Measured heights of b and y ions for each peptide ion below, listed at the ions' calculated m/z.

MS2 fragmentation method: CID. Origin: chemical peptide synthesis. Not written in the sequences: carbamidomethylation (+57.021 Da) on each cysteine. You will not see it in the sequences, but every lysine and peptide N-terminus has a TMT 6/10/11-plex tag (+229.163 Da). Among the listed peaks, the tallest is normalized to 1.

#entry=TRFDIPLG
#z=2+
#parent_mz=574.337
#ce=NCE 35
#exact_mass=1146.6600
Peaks
<peak mz="286.176" i="0.100"/> y3
<peak mz="375.211" i="1.000"/> b4^2
<peak mz="399.260" i="0.090"/> y4
<peak mz="409.232" i="0.010"/> y7^2
<peak mz="431.753" i="0.250"/> b5^2
<peak mz="480.279" i="0.260"/> b6^2
<peak mz="487.319" i="0.020"/> b2
<peak mz="536.821" i="0.310"/> b7^2
<peak mz="749.414" i="0.220"/> b4
<peak mz="817.457" i="0.010"/> y7
<peak mz="862.498" i="0.140"/> b5

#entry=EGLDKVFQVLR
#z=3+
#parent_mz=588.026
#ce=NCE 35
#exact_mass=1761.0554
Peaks
<peak mz="175.119" i="0.050"/> y1
<peak mz="288.203" i="0.020"/> y2
<peak mz="359.213" i="0.070"/> b1
<peak mz="387.271" i="0.020"/> y3
<peak mz="416.234" i="0.080"/> b2
<peak mz="501.305" i="0.150"/> b5^2
<peak mz="515.330" i="0.060"/> y4
<peak mz="529.318" i="0.100"/> b3
<peak mz="550.839" i="0.380"/> b6^2
<peak mz="559.866" i="0.800"/> y7^2
<peak mz="617.379" i="0.070"/> y8^2
<peak mz="624.374" i="0.250"/> b7^2
<peak mz="644.345" i="0.570"/> b4
<peak mz="662.398" i="0.090"/> y5
<peak mz="673.922" i="0.220"/> y9^2
<peak mz="688.403" i="1.000"/> b8^2
<peak mz="702.432" i="0.170"/> y10^2
<peak mz="737.937" i="0.750"/> b9^2
<peak mz="761.467" i="0.050"/> y6
<peak mz="794.479" i="0.610"/> b10^2
<peak mz="1247.740" i="0.010"/> b7

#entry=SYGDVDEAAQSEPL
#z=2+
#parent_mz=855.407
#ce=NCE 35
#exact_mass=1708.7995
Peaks
<peak mz="358.197" i="0.020"/> y3
<peak mz="445.229" i="0.020"/> y4
<peak mz="573.288" i="0.060"/> y5
<peak mz="644.325" i="0.030"/> y6
<peak mz="652.314" i="0.020"/> b4
<peak mz="715.362" i="0.030"/> y7
<peak mz="751.382" i="0.080"/> b5
<peak mz="866.409" i="0.030"/> b6
<peak mz="959.432" i="0.020"/> y9
<peak mz="995.452" i="0.090"/> b7
<peak mz="1066.489" i="0.120"/> b8
<peak mz="1137.526" i="0.160"/> b9
<peak mz="1265.585" i="0.110"/> b10
<peak mz="1352.617" i="0.040"/> b11
<peak mz="1481.659" i="1.000"/> b12

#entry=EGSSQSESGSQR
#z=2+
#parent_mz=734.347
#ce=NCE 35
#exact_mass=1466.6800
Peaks
<peak mz="359.213" i="0.360"/> b1
<peak mz="416.234" i="0.080"/> b2
<peak mz="447.231" i="0.080"/> y4
<peak mz="503.266" i="0.200"/> b3
<peak mz="534.263" i="0.880"/> y5
<peak mz="590.298" i="0.160"/> b4
<peak mz="663.306" i="0.120"/> y6
<peak mz="718.357" i="0.440"/> b5
<peak mz="750.338" i="0.240"/> y7
<peak mz="805.389" i="0.280"/> b6
<peak mz="878.396" i="0.080"/> y8
<peak mz="934.432" i="1.000"/> b7
<peak mz="965.428" i="0.200"/> y9
<peak mz="1021.464" i="0.240"/> b8
<peak mz="1052.460" i="0.120"/> y10
<peak mz="1078.485" i="0.240"/> b9
<peak mz="1109.482" i="0.640"/> y11
<peak mz="1165.517" i="0.160"/> b10
<peak mz="1293.576" i="0.240"/> b11

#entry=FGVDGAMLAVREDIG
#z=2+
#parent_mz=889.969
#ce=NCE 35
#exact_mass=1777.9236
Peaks
<peak mz="377.239" i="0.040"/> b1
<peak mz="434.260" i="0.050"/> b2
<peak mz="533.328" i="0.070"/> b3
<peak mz="589.294" i="0.150"/> y5
<peak mz="623.808" i="0.040"/> y12^2
<peak mz="648.355" i="0.500"/> b4
<peak mz="673.343" i="0.090"/> y13^2
<peak mz="673.876" i="0.070"/> b11^2
<peak mz="688.362" i="0.060"/> y6
<peak mz="701.853" i="0.150"/> y14^2
<peak mz="705.377" i="0.040"/> b5
<peak mz="738.398" i="0.050"/> b12^2
<peak mz="759.400" i="0.110"/> y7
<peak mz="776.414" i="0.120"/> b6
<peak mz="795.911" i="1.000"/> b13^2
<peak mz="852.453" i="0.250"/> b14^2
<peak mz="872.484" i="0.160"/> y8
<peak mz="907.455" i="0.070"/> b7
<peak mz="1003.524" i="0.030"/> y9
<peak mz="1020.539" i="0.070"/> b8
<peak mz="1074.561" i="0.010"/> y10
<peak mz="1091.576" i="0.070"/> b9
<peak mz="1131.583" i="0.520"/> y11
<peak mz="1190.644" i="0.040"/> b10
<peak mz="1246.610" i="0.040"/> y12
<peak mz="1345.678" i="0.020"/> y13
<peak mz="1346.745" i="0.020"/> b11
<peak mz="1402.699" i="0.070"/> y14

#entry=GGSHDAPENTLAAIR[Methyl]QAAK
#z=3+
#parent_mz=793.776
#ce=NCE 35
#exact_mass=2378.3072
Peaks
<peak mz="287.192" i="0.030"/> b1
<peak mz="342.169" i="0.020"/> b5^2
<peak mz="344.213" i="0.030"/> b2
<peak mz="376.276" i="0.100"/> y1
<peak mz="377.688" i="0.020"/> b6^2
<peak mz="431.245" i="0.060"/> b3
<peak mz="447.313" i="0.070"/> y2
<peak mz="465.308" i="0.010"/> y6^2
<peak mz="490.735" i="0.020"/> b8^2
<peak mz="500.827" i="0.030"/> y7^2
<peak mz="518.350" i="0.100"/> y3
<peak mz="536.345" i="0.020"/> y8^2
<peak mz="547.757" i="0.050"/> b9^2
<peak mz="568.304" i="0.080"/> b4
<peak mz="592.887" i="0.020"/> y9^2
<peak mz="598.281" i="0.110"/> b10^2
<peak mz="643.411" i="0.040"/> y10^2
<peak mz="646.409" i="0.170"/> y4
<peak mz="654.823" i="0.090"/> b11^2
<peak mz="683.331" i="0.900"/> b5
<peak mz="690.341" i="0.150"/> b12^2
<peak mz="700.433" i="0.170"/> y11^2
<peak mz="725.860" i="0.180"/> b13^2
<peak mz="754.368" i="0.290"/> b6
<peak mz="764.954" i="0.060"/> y12^2
<peak mz="782.402" i="0.050"/> b14^2
<peak mz="813.480" i="0.380"/> y13^2
<peak mz="816.525" i="0.050"/> y5
<peak mz="848.999" i="1.000"/> y14^2
<peak mz="851.421" i="0.030"/> b7
<peak mz="867.460" i="0.070"/> b15^2
<peak mz="906.512" i="0.210"/> y15^2
<peak mz="929.609" i="0.030"/> y6
<peak mz="931.490" i="0.030"/> b16^2
<peak mz="967.008" i="0.060"/> b17^2
<peak mz="975.042" i="0.130"/> y16^2
<peak mz="980.464" i="0.080"/> b8
<peak mz="1000.646" i="0.040"/> y7
<peak mz="1002.527" i="0.100"/> b18^2
<peak mz="1018.558" i="0.030"/> y17^2
<peak mz="1047.069" i="0.090"/> y18^2
<peak mz="1071.684" i="0.050"/> y8
<peak mz="1094.506" i="0.030"/> b9
<peak mz="1184.768" i="0.010"/> y9
<peak mz="1195.554" i="0.010"/> b10
<peak mz="1285.815" i="0.010"/> y10
<peak mz="1308.638" i="0.010"/> b11
<peak mz="1379.675" i="0.020"/> b12
<peak mz="1399.858" i="0.010"/> y11
<peak mz="1450.712" i="0.020"/> b13
<peak mz="1563.797" i="0.010"/> b14
<peak mz="1625.954" i="0.030"/> y13
<peak mz="1696.991" i="0.010"/> y14